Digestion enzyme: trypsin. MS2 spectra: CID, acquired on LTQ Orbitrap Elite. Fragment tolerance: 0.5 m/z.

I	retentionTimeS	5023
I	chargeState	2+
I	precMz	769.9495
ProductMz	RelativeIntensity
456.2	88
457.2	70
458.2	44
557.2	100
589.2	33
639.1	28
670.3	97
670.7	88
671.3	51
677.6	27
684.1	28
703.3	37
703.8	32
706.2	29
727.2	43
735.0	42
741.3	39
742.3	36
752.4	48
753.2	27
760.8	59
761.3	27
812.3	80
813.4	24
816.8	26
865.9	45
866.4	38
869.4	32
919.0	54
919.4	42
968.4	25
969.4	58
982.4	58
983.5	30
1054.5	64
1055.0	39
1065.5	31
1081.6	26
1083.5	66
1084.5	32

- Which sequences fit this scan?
  1) ALLGTDGVAALTPAIR (confidence 0.99)

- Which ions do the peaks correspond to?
  557.2 -> y5, 670.3 -> y6, 741.3 -> y7, 812.3 -> y8, 968.4 -> y10, 1083.5 -> y11, 677.6 -> y14(2+), 869.4 -> b10, 982.4 -> b11, 456.2 -> y4 or b5, 760.8 -> prec-H2O(2+), 813.4 -> y8 13C, 983.5 -> b11 13C, 1084.5 -> y11 13C

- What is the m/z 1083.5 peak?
  m/z: 1083.5 | Ion: y11 | Description: the last 11 residues (DGVAALTPAIR), charge 1+

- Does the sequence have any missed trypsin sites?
  None.

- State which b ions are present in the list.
  b10 and b11.

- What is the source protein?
  Amino acid permease (A4A59_08675, A0A154IPQ2, Rhizobium leguminosarum), residues 177 to 192 (not unique: other genes encoding it, 10).